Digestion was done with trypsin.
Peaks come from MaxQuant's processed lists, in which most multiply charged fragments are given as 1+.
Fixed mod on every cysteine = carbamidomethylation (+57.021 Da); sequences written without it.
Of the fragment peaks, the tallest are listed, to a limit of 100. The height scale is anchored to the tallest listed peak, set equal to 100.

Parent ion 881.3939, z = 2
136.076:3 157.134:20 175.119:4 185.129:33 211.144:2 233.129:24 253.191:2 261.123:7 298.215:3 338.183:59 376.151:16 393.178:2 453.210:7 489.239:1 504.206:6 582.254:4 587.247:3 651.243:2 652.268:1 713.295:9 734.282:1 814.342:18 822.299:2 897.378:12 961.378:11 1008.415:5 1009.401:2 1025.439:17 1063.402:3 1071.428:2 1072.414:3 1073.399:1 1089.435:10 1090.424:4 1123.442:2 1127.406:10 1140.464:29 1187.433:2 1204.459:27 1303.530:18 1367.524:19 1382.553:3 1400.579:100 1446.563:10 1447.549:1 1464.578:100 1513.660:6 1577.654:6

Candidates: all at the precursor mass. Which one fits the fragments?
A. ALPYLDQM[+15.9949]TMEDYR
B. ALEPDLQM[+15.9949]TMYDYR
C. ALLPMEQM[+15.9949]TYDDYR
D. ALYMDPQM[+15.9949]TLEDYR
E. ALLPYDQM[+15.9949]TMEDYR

Answer E: ALLPYDQM[+15.9949]TMEDYR. b and y ion matches: 11 for A, 6 for B, 8 for C, 6 for D and 14 for E.

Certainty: 99%
Assignments: 136.08 is Imm-Y; 157.13 is a2+; 175.12 is y1+; 185.13 is b2+; 211.14 is internal LP; 233.13 is internal PY-CO; 261.12 is internal PY; 298.22 is b3+; 338.18 is y2+; 376.15 is internal PYD; 453.21 is y3+; 504.21 is internal PYDQ; 582.25 is y4+; 651.24 is internal PYDQM[+15.9949]; 713.30 is y5+; 814.34 is y6+; 897.38 is y7-CH4SO+; 961.38 is y7+; 1025.44 is y8-CH4SO+; 1071.43 is y8-H2O+; 1072.41 is y8-NH3+; 1089.44 is y8+; 1140.46 is y9-CH4SO+; 1187.43 is y9-NH3+; 1204.46 is y9+; 1303.53 is y10-CH4SO+; 1367.52 is y10+; 1400.58 is y11-CH4SO+; 1446.56 is y11-H2O+; 1447.55 is y11-NH3+; 1464.58 is y11+; 1513.66 is y12-CH4SO+; 1577.65 is y12+